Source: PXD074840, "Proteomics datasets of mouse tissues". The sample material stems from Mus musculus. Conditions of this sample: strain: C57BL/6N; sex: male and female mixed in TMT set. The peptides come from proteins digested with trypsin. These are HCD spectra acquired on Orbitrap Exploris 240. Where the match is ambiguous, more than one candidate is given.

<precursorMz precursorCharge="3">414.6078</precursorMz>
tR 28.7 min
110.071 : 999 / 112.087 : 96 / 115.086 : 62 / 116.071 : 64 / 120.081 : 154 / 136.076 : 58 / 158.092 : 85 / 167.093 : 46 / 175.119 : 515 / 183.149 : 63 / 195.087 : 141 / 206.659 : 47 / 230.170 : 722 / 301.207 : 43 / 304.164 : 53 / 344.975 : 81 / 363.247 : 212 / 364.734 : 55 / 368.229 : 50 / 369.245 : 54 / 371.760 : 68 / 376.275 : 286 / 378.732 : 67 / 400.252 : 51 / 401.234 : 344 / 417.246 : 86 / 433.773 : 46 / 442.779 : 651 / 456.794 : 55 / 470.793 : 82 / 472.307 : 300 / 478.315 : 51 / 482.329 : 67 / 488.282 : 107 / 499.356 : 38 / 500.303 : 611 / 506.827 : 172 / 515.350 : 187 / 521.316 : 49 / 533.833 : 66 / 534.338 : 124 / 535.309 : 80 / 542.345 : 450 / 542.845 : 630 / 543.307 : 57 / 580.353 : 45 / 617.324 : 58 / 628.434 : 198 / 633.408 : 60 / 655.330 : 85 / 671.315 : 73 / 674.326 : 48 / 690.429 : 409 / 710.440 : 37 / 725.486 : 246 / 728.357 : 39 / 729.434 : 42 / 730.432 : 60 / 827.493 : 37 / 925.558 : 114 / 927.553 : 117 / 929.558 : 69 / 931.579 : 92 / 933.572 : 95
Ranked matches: {"[TMT6plex]-GGGVPLRK[TMT6plex]": "99%"}
Mods: a TMT 6/10/11-plex tag on the N-terminus and a TMT 6/10/11-plex tag on K8
Bond coverage: 5 of 7
Order not shown by the fragments: P5-L6
Fragment matches: immonium R-NH3 112.087, whole tag 230.170, y4-NH3 2+ 363.247, y4 2+ 371.760, y1 376.275, b3 401.234, b7 2+ 433.773, a4 472.307, y7 2+ 478.315, b4 500.303, y2-NH3 515.350, y3-NH3 628.434, b6 710.440, y4-NH3 725.486
Likely interfering peptide: [TMT6plex]-RLQEALER (3+), giving y1 175.119, y2 304.164, y3 417.246, y4 488.282, b2 499.356, y5 617.324, b5 827.493